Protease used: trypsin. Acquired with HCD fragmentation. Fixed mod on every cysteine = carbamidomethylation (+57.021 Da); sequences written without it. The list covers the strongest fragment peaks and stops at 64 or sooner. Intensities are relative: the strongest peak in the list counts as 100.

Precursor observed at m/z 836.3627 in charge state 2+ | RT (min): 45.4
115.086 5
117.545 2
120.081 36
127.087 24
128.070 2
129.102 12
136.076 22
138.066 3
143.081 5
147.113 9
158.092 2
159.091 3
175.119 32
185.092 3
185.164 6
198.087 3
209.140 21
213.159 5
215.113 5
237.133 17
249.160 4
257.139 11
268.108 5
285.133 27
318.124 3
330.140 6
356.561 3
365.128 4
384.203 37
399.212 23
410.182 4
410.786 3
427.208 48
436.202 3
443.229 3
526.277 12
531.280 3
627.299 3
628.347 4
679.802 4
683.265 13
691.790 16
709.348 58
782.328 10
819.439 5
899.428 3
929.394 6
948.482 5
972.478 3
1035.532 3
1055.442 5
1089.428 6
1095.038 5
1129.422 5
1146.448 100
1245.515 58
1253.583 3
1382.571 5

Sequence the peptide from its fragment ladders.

Precursor (2+) at m/z 836.3627: neutral mass 1670.711 Da.

From a start of water plus a proton (19.018), the y ions read from the C-terminal end:
y1 175.119: +156.101 = R
y3 436.202: +261.083 = perhaps C(+57.02) + T, or M(+15.99) + N (order unknown)
y5 683.265: +247.063 = perhaps C(+57.02) + S (order unknown)
y6 782.328: +99.063 = V
y7 929.394: +147.066 = F
y8 1089.428: +160.034 = C(+57.02)
y9 1146.448: +57.020 = G
y10 1245.515: +99.067 = V
y11 1382.571: +137.056 = H
Step from the last y ion to MH+: 289.15 = a gap that this step does not resolve

Reading from the N-terminal end, the b series starts at a proton (1.007):
b(n) 143.081: +142.074 = perhaps A + A
b(n) 427.208: +284.127 = perhaps F + H (order unknown)
b(n) 526.277: +99.069 = V

Between the cleavages of b 143.081 and y 1382.571, by the precursor mass: 147.07 = F

Together the steps give <142.074>FHVGCFV<247.063><261.083>R, with each open stretch written as its mass.

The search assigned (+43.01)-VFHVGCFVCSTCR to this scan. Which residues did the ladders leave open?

The gap of 142.074 is (+43.01)-V, calculated 142.074.
The gap of 247.063 is C(+57.02)S, calculated 247.063.
The gap of 261.083 is TC(+57.02), calculated 261.078.
The peptide's calculated mass is 1670.712 Da.

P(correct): 99%
Peaks accounted for: 175.12 is y1, 436.20 is y3, 683.27 is y5, 782.33 is y6, 929.39 is y7, 1089.43 is y8, 1146.45 is y9, 1245.52 is y10, 1382.57 is y11, 691.79 is y11 2+, 143.08 is b1, 427.21 is b3, 526.28 is b4, 158.09 is y1-NH3, 318.12 is y2-NH3, 1129.42 is y9-NH3, 115.09 is a1, 399.21 is a3, 209.14 is internal-HV-CO, 237.13 is internal-HV, 257.14 is internal-FH-CO, 285.13 is internal-FH, 365.13 is internal-GCF, 384.20 is internal-FHV, 120.08 is imm. F